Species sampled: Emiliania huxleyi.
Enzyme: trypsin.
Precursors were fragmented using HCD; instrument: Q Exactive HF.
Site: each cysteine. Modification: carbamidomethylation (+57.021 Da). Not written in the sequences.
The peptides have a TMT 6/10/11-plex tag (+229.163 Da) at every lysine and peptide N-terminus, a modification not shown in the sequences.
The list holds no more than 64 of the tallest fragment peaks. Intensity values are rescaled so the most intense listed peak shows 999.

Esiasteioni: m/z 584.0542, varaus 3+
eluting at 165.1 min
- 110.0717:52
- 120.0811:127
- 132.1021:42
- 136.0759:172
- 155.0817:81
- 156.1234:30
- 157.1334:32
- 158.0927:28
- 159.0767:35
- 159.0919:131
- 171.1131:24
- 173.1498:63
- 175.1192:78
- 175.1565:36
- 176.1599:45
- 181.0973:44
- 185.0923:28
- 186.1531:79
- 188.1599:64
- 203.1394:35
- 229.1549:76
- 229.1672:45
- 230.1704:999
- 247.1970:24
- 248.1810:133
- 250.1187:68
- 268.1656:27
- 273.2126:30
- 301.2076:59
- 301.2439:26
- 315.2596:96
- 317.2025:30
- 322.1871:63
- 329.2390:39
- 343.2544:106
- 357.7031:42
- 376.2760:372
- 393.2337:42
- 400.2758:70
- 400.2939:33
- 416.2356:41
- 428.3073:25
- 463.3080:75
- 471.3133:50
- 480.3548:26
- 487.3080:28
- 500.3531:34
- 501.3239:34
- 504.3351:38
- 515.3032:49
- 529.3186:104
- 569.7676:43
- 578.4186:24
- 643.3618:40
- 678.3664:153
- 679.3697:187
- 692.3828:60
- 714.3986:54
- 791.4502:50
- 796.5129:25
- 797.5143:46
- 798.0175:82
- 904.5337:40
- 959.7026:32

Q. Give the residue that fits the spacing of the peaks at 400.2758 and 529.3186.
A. Measured gap 129.0428 versus residue mass 129.0426: a match to glutamate (E).

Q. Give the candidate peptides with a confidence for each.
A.
  LGEYVLLKK (0.99)

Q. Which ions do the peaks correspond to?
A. {"136.0759": "Y immonium", "230.1704": "whole tag", "315.2596": "a_1", "343.2544": "b_1", "376.2760": "y_1", "400.2758": "b_2", "480.3548": "y_4 2+", "501.3239": "a_3", "529.3186": "b_3", "692.3828": "b_4", "791.4502": "b_5", "904.5337": "b_6", "959.7026": "y_4"}

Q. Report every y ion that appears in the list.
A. y1 and y4.

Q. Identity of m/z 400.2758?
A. m/z 400.2758 is due to b_2, that is, the first 2 residues (LG), charge 1+.

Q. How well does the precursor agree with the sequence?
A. Error in ppm: +2.0 (calculated m/z 584.0530).

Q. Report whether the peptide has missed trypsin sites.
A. The sequence shows 1: after K8.